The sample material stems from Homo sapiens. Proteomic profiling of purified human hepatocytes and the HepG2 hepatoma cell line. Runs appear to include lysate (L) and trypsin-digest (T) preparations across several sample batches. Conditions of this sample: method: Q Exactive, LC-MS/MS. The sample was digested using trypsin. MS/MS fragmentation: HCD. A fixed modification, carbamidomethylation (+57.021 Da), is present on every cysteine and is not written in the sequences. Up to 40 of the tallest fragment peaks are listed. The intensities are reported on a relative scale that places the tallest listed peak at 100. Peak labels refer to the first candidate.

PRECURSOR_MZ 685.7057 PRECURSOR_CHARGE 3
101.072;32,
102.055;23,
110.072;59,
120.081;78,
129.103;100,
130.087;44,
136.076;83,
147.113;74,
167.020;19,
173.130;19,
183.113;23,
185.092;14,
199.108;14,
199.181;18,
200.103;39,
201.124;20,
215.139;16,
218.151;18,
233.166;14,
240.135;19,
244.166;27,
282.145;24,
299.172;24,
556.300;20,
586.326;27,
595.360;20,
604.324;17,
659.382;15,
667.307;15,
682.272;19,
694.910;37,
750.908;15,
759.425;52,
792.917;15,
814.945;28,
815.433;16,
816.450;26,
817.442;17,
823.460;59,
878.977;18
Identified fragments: y1 at 147.113 | y2 at 218.151 | y10++ at 595.360 | y11++ at 659.382 | y12++ at 694.910 | y13++ at 759.425 | y14++ at 823.460 | b3 at 282.145 | b6 at 667.307 | y1-H2O at 129.103 | y1-NH3 at 130.087 | y2-NH3 at 201.124 | y13-NH3++ at 750.908 | y14-NH3++ at 814.945 | y15-NH3++ at 878.977 | a2 at 183.113 | int AQ at 200.103 | int VAQ at 299.172 | imm Q at 101.072 | imm E at 102.055 | imm F at 120.081
Top candidate: [Gln->pyro-Glu]-QVAQQEAQRAQFLVEKAK (prob. 90%)
Modifications: cyclisation to pyroglutamate on the N-terminus
Calculated monoisotopic mass: 2054.0909 Da
Precursor mass error: +2.1 ppm
Protein match: Prohibitin-2 (PHB2, Q99623)
Residues: 201-218